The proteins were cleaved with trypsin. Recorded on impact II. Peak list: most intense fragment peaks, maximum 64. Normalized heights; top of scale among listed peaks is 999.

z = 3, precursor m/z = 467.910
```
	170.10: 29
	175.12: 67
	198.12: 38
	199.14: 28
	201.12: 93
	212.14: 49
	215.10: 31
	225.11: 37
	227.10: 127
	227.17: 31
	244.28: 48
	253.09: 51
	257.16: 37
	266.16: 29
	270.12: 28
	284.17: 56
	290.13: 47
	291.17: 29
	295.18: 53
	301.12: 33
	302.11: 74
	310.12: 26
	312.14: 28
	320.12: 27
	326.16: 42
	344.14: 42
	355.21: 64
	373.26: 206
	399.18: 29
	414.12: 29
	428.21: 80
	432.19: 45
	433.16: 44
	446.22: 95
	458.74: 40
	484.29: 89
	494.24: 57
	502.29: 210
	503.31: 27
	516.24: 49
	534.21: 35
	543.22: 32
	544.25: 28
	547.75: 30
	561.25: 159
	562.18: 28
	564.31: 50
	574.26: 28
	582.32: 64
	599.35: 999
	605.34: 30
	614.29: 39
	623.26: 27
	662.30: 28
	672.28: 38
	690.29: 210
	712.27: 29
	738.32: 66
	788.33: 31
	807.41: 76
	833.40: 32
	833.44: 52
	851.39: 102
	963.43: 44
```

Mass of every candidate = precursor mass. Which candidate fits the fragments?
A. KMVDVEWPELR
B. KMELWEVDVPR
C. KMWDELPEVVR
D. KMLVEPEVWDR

(C)
Matches (b and y ions) = 1 for A, 3 for B, 7 for C and 1 for D.

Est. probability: 0.99
Explained peaks: y1 175.12 | int VV 199.14 | b3-NH3 2+ 215.10 | int PE 227.10 | y2-NH3 257.16 | y5-H2O 2+ 291.17 | int WD 302.11 | y3 373.26 | b3-H2O 428.21 | b3 446.22 | y4-H2O 484.29 | y4 502.29 | b4 561.25 | y5-NH3 582.32 | y5 599.35 | a5 662.30 | b5-H2O 672.28 | b5 690.29